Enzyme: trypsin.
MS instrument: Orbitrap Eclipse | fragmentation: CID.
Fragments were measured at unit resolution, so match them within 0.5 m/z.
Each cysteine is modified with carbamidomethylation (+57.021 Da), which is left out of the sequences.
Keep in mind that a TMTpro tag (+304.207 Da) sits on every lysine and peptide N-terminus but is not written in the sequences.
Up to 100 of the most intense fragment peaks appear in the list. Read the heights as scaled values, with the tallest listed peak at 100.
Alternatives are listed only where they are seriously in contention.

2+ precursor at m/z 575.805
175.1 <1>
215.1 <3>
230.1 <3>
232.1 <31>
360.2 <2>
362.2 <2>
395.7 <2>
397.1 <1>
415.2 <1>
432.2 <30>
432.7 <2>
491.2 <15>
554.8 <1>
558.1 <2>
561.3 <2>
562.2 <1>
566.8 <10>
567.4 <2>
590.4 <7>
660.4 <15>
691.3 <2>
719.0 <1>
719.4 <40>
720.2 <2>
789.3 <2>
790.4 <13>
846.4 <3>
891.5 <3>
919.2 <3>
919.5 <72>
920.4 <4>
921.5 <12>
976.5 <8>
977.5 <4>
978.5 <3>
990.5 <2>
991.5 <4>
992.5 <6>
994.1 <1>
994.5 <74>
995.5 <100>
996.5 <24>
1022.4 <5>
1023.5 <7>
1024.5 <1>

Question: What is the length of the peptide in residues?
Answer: It has 8 residues.

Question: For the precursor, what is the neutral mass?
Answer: 1149.595 Da = 2 × (m/z − 1.00728).

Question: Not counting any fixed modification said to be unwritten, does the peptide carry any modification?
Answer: No modification to report.

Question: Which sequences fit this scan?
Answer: GEVEAEGR (99%)

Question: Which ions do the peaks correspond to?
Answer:
mz,ion
215.1,y2-NH3+
232.1,y2+
362.2,b1+
432.2,y4+
491.2,b2+
566.8,precursor-H2O++
590.4,b3+
660.4,y6+
719.4,b4+
790.4,b5+
891.5,a6+
919.5,b6+
920.4,b6+ isotope
976.5,b7+
977.5,b7+ isotope

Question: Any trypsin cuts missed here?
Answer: None present.

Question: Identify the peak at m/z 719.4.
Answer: The peak at m/z 719.4 is assigned to b4+, which represents the first 4 residues (GEVE), charge 1+.

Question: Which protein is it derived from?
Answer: Methyltransferase (KY5_6657, A0A291QJQ8), residues 2 to 9.